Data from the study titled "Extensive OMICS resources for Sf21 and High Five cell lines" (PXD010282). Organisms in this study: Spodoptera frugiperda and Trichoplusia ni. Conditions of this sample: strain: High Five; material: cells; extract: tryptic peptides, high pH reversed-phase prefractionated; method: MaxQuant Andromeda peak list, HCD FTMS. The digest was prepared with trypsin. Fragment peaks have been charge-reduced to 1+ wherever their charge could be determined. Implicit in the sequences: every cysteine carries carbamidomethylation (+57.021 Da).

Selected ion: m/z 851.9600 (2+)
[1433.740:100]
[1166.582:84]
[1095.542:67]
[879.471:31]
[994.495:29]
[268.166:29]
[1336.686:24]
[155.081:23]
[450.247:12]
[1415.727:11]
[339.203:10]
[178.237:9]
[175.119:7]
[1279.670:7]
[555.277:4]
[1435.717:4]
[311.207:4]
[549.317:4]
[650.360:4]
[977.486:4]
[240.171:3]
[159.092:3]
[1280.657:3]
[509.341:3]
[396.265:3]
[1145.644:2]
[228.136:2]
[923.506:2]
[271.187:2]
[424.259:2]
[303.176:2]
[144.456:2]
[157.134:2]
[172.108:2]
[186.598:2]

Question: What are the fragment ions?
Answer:
* 175.12 = y1+ +R
* 303.18 = y2+ +Q
* 450.25 = y3+ +F
* 549.32 = y4+ +V
* 650.36 = y5+ +T
* 879.47 = y7+ +TQ
* 994.50 = y8+ +D
* 1095.54 = y9+ +T
* 1166.58 = y10+ +A
* 1279.67 = y11+ +L
* 1336.69 = y12+ +G
* 1433.74 = y13+ +P
* 424.26 = b5+
* 1415.73 = y13-H2O+
* 155.08 = int PG
* 268.17 = int GLP
* 339.20 = int PGLA
* 555.28 = int PGLATD

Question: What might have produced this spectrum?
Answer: VGLPGLATDTQTVFQR - 99%

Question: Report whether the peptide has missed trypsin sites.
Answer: No.

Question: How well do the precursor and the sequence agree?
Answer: m/z (calc) = 851.9598; error = +0.3 ppm.

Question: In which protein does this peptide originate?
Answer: Proteasome subunit beta (LOC118274000, A0A2H1VUK5, Spodoptera frugiperda), residues 51 to 66 (other genes whose proteins hold it: 1).